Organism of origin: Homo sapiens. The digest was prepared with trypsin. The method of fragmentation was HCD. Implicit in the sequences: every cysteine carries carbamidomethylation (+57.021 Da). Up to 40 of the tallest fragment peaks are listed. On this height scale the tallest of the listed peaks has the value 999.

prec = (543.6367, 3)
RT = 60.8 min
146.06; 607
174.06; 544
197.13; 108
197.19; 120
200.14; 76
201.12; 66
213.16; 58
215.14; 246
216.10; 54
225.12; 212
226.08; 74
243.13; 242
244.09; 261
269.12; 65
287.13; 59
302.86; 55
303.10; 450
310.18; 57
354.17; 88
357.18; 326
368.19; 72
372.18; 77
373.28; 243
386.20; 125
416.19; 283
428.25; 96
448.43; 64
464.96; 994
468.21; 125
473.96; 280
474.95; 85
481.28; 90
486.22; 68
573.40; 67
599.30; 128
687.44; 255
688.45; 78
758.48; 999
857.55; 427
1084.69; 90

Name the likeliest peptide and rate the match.
[+42.0106]-MELENIVANSLLLK
P(correct): 99%

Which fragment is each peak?
146.06 -> a1, 174.06 -> b1, 201.12 -> int. SL, 213.16 -> int. IV, 215.14 -> int. EL-CO, 216.10 -> int. EN-CO, 225.12 -> int. EL-H2O, 226.08 -> int. EN-H2O, 243.13 -> int. EL, 244.09 -> int. EN, 303.10 -> b2, 354.17 -> int. ELE-H2O, 357.18 -> int. LEN, 372.18 -> int. ELE, 373.28 -> y3, 386.20 -> int. ANSL, 416.19 -> b3, 428.25 -> int. NSLL, 486.22 -> int. ELEN, 573.40 -> y5, 687.44 -> y6, 758.48 -> y7, 857.55 -> y8

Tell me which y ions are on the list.
y3, y5, y6, y7 and y8.